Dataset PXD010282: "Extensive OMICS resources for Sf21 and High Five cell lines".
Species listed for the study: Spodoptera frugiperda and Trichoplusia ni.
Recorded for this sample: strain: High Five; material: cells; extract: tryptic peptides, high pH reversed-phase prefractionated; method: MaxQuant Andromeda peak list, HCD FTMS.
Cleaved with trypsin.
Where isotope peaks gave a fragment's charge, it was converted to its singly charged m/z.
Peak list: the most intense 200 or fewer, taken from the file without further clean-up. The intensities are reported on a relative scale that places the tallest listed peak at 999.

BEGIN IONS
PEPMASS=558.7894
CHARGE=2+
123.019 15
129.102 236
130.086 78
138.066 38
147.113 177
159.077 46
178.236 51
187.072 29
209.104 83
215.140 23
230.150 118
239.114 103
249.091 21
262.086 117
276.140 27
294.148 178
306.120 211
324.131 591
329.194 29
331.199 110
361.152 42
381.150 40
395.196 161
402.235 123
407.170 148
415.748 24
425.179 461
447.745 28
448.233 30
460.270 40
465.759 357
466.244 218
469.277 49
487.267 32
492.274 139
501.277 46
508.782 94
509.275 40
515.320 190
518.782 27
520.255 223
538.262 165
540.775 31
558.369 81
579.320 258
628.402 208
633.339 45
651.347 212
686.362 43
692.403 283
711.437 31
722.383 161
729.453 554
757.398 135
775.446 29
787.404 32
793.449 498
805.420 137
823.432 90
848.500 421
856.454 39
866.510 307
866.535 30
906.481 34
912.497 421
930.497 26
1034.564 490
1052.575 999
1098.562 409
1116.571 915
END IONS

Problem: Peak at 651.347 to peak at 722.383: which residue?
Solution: Delta = 71.036; match: alanine (A) (residue mass 71.037).

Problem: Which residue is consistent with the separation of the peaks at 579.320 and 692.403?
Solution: The spacing comes out at 113.083. That corresponds to leucine or isoleucine (L/I), residue mass 113.084.

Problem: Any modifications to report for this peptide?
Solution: Reportable modification: yes; oxidation on M9.

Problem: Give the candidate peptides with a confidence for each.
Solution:
#1 DAHTIIATM[Oxidation]K	almost certain

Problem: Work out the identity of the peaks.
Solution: 129.102 is y1-18 | 130.086 is y1-17 | 147.113 is y1 | 159.077 is a2 | 187.072 is b2 | 209.104 is int AH | 215.140 is int TI | 230.150 is y2-64 | 239.114 is int HT | 249.091 is int TM[Oxidation] | 276.140 is y2-18 | 294.148 is y2 | 306.120 is b3-18 | 324.131 is b3 | 331.199 is y3-64 | 395.196 is y3 | 402.235 is y4-64 | 407.170 is b4-18 | 425.179 is b4 | 465.759 is y8^2+ | 469.277 is y9-64^2+ | 492.274 is y9-18^2+ | 501.277 is y9^2+ | 515.320 is y5-64 | 520.255 is b5-18 | 538.262 is b5 | 579.320 is y5 | 628.402 is y6-64 | 633.339 is b6-18 | 651.347 is b6 | 692.403 is y6 | 722.383 is b7 | 729.453 is y7-64 | 775.446 is y7-18 | 793.449 is y7 | 805.420 is b8-18 | 823.432 is b8 | 866.510 is y8-64 | 912.497 is y8-18 | 1116.571 is p

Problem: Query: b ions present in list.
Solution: b2, b3, b4, b5, b6, b7 and b8.

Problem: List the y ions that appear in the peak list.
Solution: y1, y2, y3, y5, y6, y7, y8 and y9.